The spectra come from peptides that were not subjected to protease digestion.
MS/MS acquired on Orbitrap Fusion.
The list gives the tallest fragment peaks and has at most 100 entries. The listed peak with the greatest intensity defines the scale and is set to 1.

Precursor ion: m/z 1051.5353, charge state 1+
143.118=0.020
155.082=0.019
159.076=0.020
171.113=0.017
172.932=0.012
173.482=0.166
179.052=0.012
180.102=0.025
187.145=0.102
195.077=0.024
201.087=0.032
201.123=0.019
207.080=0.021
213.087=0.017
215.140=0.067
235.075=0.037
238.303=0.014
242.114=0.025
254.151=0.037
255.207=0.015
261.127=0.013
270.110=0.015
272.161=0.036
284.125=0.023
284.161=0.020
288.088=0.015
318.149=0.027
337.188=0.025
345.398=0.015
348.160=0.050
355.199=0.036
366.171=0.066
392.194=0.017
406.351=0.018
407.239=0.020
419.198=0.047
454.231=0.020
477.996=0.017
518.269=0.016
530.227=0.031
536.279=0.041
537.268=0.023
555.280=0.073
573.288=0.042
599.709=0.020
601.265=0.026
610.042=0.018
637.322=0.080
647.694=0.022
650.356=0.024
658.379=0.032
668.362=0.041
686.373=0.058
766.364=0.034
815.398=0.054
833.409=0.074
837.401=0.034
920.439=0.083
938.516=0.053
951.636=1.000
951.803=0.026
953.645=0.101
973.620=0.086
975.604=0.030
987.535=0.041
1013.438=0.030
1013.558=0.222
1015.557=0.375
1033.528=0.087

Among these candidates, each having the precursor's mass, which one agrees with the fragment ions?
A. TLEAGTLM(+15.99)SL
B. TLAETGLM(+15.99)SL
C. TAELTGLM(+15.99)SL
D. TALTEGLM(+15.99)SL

Which one? B, TLAETGLM(+15.99)SL. The b and y ions that match come to 8 for A, 10 for B, 7 for C and 7 for D.

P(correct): 0.99
Fragment matches: 187.145: a2, 1033.528: precursor-H2O, 920.439: b9, 637.322: y6, 833.409: b8, 555.280: b6-H2O, 215.140: b2, 366.171: y3, 686.373: b7, 815.398: b8-H2O, 348.160: y3-H2O, 419.198: internal TGLM(+15.99), 573.288: b6, 987.535: precursor-CH4SO, 536.279: y5, 668.362: b7-H2O, 254.151: internal TGL-H2O, 272.161: internal TGL, 837.401: y8, 766.364: y7, 658.379: a7, 318.149: internal GLM(+15.99), 201.123: y2-H2O, 518.269: y5-H2O